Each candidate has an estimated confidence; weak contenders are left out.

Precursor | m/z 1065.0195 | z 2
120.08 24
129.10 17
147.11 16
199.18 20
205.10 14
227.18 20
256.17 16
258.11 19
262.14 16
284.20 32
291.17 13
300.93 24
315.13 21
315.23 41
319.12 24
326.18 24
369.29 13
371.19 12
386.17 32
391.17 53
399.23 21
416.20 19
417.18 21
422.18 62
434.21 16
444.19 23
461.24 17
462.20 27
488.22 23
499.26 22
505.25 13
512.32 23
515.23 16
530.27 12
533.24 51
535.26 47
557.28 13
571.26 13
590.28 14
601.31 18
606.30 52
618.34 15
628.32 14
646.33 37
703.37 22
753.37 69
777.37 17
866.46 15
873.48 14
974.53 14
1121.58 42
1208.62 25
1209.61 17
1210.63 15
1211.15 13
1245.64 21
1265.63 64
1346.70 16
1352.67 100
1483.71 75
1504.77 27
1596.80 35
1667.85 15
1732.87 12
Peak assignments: 147.11 y(1), 262.14 y(2), 422.18 y(3), 535.26 y(4), 606.30 y(5), 753.37 y(6), 866.46 y(7), 1121.58 y(10), 1208.62 y(11), 1265.63 y(12), 1352.67 y(13), 1483.71 y(14), 1596.80 y(15), 205.10 b(2), 391.17 b(4), 462.20 b(5), 533.24 b(6), 646.33 b(7), 777.37 b(8), 129.10 y(1)-18, 444.19 b(5)-18, 515.23 b(6)-18, 628.32 b(7)-18, 434.21 a(5), 505.25 a(6), 256.17 int. AAL, 258.11 int. ADA, 315.13 int. GADA, 120.08 imm(F)
Peptide: FGADAALMSGSGPTIFALC[Carbamidomethyl]DK (0.99)
Modified residues: carbamidomethylation on C19
Molecular formula: C93H145N23O30S2
Calculated mass: 2127.9969 Da
Precursor mass error: +12.9 ppm
Matched intensity: 60%
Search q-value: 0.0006
From protein: 4-diphosphocytidyl-2-C-methyl-D-erythritol kinase (ispE, A0AAW9JT63)
Precursor neutral mass: 2128.024 Da
Order taken from the database: F1-G2, A3-D4, G12-T14
Likely co-fragmented peptide: IIGIDLGTTNSAVAVLEGGEAK (2+, m/z 1064.59): 227.18 b(2), 284.20 b(3), 461.24 y(5), 512.32 b(5), 590.28 y(6), 703.37 y(7), 873.48 y(9)

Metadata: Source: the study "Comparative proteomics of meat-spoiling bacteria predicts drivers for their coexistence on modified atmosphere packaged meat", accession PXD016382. Recorded for this sample: material: bacterial cells; medium: meat simulation medium; time: exponential growth phase. Digestion enzyme: trypsin. Measured on Q Exactive HF-X (HCD).